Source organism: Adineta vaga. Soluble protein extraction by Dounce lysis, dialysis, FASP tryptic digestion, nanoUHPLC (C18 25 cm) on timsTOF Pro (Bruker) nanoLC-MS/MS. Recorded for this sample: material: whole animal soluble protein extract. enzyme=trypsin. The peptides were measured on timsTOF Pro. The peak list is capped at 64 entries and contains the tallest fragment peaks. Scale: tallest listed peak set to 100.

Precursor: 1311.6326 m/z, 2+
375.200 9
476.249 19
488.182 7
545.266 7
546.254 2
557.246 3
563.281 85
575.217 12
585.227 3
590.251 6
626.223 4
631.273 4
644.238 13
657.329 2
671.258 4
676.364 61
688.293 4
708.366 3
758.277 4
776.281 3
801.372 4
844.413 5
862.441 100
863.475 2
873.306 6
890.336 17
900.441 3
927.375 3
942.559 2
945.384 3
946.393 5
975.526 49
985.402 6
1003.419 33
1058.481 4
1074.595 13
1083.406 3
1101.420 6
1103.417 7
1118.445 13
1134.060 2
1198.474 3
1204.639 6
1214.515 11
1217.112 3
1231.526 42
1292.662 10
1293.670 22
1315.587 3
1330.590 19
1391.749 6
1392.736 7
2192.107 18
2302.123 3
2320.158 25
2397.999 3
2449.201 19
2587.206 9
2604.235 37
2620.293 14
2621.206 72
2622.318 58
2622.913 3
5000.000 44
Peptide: [Acetyl]-MEQGSSNNLEVVSMVIWLSTGNGK (0.99)
Modified residues: acetylation on the N-terminus; Molecular formula: C111H180N30O39S2; Calculated mass: 2621.2465 Da; Explained intensity: 61%; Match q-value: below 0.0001; Residues whose order the peaks leave open: S6-N7, E10-V11, S13-M14, G21-K24
Peak assignments: {"862.441": "y8", "563.281": "y6", "676.364": "y7", "975.526": "y9", "1231.526": "b11", "1003.419": "b9", "2320.158": "y22", "476.249": "y5", "1330.590": "b12", "2449.201": "y23", "2192.107": "y21", "890.336": "b8", "1074.595": "y10", "644.238": "b6-H2O", "575.217": "b5", "1214.515": "b11-NH3", "1292.662": "y12", "375.200": "y4", "488.182": "b4", "545.266": "y6-H2O", "873.306": "b8-NH3", "1391.749": "y13", "985.402": "b9-H2O", "758.277": "b7-H2O", "776.281": "b7", "2302.123": "y22-H2O", "546.254": "y6-NH3"}